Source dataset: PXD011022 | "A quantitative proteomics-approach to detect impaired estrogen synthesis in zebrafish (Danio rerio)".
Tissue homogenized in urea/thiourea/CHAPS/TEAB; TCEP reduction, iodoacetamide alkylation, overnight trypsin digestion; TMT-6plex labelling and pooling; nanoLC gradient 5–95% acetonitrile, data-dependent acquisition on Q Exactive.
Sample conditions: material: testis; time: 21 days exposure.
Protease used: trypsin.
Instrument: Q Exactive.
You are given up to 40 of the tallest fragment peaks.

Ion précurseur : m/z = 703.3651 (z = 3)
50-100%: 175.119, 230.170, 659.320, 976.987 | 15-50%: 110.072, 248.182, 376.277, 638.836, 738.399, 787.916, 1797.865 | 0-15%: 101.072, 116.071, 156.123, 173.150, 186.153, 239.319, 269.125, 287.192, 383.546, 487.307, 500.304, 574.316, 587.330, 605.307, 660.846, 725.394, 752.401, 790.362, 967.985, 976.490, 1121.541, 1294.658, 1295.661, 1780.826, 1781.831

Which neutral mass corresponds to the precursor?
(m/z − 1.00728) × 3 = 2107.073 Da.

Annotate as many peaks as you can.
y1 = 175.119 | y5 = 605.307 | y10²⁺ = 725.394 | b1 = 287.192 | b4 = 659.320 | b5 = 790.362 | b6²⁺ = 574.316 | b7²⁺ = 638.836 | b9²⁺ = 752.401 | b10²⁺ = 787.916 | immonium Q = 101.072 | tag ion = 230.170

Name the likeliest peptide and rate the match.
#1 (+229.16)-GQEDMK(+229.16)EQVAMVER - 99%

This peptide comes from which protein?
Myosin heavy chain, fast skeletal muscle (zgc:66156, A0AB32TF38), residues 1666 to 1679 (not unique: other genes encoding it, 8).

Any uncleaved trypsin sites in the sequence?
Yes, 1: after K6.